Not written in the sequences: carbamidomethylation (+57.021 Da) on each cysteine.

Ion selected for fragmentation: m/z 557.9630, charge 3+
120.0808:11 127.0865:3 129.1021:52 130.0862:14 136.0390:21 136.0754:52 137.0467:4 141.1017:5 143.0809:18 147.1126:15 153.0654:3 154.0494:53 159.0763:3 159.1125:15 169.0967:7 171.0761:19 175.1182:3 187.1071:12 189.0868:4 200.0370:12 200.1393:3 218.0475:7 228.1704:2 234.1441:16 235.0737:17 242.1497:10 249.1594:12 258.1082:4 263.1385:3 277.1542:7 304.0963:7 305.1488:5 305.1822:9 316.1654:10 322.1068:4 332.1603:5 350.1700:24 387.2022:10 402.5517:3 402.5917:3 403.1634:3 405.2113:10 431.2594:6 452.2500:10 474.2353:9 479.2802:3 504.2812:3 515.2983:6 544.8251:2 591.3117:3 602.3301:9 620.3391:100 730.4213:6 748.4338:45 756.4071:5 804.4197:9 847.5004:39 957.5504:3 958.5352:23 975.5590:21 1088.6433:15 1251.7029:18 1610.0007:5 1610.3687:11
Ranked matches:
1. SM[Oxidation]SVYLQVKPAFASK: high
Modified residues: oxidation on M2 | Molecular formula: C76H122N18O22S | Intensity explained: 78% | Backbone bonds with an ion: 12 of 14 | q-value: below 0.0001 | Observed mass: 1670.867 Da | Stretches of unproven order: S1-M2, P10-A11
Fragment assignments: immonium F (120.0808), y1-H2O (129.1021), y1-NH3 (130.0862), immonium Y (136.0754), internal PA-CO (141.1017), y1 (147.1126), internal AS (159.0763), internal SV-CO (159.1125), internal PA (169.0967), b2-CH4SO (171.0761), internal SV (187.1071), internal VK (228.1704), y2 (234.1441), b2 (235.0737), internal LQ (242.1497), internal YL-CO (249.1594), b3-CH4SO (258.1082), internal VY (263.1385), internal YL (277.1542), b3-H2O (304.0963), y3 (305.1822), internal PAF (316.1654), b3 (322.1068), internal SVY-H2O (332.1603), internal SVY (350.1700), internal PAFA (387.2022), b4-H2O (403.1634), internal YLQ (405.2113), y4 (452.2500), internal PAFAS (474.2353), y9-H2O++ (479.2802), internal VYLQ (504.2812), y10++ (544.8251), y6-H2O (602.3301), y6 (620.3391), y7-H2O (730.4213), y7 (748.4338), y8 (847.5004), y9-H2O (957.5504), y9-NH3 (958.5352), y9 (975.5590), y10 (1088.6433), y11 (1251.7029)

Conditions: The sample comes from Schistosoma mansoni. The sample: material: esophageal fragment of adult worm; time: adult, 45 days after mouse infection. The digesting enzyme was trypsin. Run on Q Exactive HF.